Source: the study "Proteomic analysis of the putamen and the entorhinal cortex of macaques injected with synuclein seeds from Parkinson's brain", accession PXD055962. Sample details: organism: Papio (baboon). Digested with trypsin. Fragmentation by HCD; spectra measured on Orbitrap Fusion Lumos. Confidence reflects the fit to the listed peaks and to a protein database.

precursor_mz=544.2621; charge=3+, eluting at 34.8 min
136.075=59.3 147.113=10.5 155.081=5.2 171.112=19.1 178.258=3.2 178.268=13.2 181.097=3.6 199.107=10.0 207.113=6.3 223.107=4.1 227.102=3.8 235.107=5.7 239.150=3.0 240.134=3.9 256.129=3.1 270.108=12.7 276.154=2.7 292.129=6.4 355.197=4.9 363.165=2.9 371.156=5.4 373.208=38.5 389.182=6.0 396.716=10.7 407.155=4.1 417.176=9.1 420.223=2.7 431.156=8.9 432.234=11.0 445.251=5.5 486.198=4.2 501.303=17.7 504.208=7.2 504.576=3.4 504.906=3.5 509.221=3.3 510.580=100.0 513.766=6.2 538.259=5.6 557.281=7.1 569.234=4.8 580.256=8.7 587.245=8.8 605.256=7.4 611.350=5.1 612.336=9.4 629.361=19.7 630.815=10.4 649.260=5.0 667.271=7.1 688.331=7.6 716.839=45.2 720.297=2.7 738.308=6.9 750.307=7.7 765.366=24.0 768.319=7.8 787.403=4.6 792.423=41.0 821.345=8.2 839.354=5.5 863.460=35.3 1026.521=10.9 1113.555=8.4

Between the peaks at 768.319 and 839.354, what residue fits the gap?
The residue mass of alanine (A) is 71.037, which matches the gap of 71.035.

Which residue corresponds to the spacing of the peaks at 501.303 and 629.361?
The gap amounts to 128.058; the matching residue is glutamine (Q) at residue mass 128.059.

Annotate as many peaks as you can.
147.113  y1 +K
276.154  y2 +E
373.208  y3 +P
501.303  y4 +K
629.361  y5 +Q
792.423  y6 +Y
396.716  y6++
863.460  y7 +A
432.234  y7++
1026.521  y8 +Y
513.766  y8++
1113.555  y9 +S
557.281  y9++
630.815  y10++ +F
688.331  y11++ +D
716.839  y12++ +G
765.366  y13++ +P
510.580  y13+++
199.107  b2 +TP
256.129  b3 +G
371.156  b4 +D
605.256  b6 +FS
768.319  b7 +Y
839.354  b8 +A
355.197  y3-H2O
611.350  y5-H2O
612.336  y5-NH3
181.097  b2-H2O
587.245  b6-H2O
750.307  b7-H2O
821.345  b8-H2O
171.112  a2
538.259  parent-H2O+++
155.081  internal PG
207.113  internal FS-CO
227.102  internal PE
235.107  internal FS
270.108  internal PGD
292.129  internal YQ
363.165  internal AYQ
407.155  internal GDFS
417.176  internal PGDF
420.223  internal YQK
504.208  internal PGDFS
667.271  internal PGDFSY
136.075  immonium Y

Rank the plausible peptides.
TPGDFSYAYQKPEK (99%)